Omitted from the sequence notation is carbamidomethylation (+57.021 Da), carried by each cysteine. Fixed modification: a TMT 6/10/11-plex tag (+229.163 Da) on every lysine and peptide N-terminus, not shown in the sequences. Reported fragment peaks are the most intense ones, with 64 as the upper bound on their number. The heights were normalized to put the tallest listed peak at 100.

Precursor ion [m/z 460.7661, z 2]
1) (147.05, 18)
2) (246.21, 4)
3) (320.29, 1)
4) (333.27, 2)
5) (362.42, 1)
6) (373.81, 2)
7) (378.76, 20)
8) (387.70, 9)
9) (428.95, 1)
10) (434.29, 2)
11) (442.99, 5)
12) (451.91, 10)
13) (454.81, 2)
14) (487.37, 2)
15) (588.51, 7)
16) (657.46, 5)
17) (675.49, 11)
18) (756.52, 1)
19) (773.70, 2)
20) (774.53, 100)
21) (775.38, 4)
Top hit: GSITSVQ
Estimated probability: 0.99
Modifications: only the fixed ones; Chemical formula: C36[13C]4H70N9[15N]O14; Theoretical neutral mass: 919.5178 Da; Precursor error: -0.1 ppm; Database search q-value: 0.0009; Protein match: ATP synthase F(1) complex catalytic subunit beta, mitochondrial (Atp5f1b, P56480); Protein's organism: Mus musculus; Stretches of unproven order: G1-I3
Matched peaks:
ion	m/z
y1	147.05
y2	246.21
y3	333.27
y4	434.29
precursor-H2O^2	451.91
b3	487.37
b4	588.51
b5-H2O	657.46
b5	675.49
b6-H2O	756.52
b6	774.53
b6 13C	775.38

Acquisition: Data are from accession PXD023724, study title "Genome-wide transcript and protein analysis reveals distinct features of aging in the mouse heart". The analysed material came from Mus musculus. Conditions of this sample: strain: Diversity Outbred; material: heart; mixed in run: 10 mice of ages 6, 12 and 18 months, both sexes. Digestion protease: trypsin. Instrument = Orbitrap Fusion; fragmentation = CID. Low-resolution MS/MS; allow 0.5 m/z on fragment masses.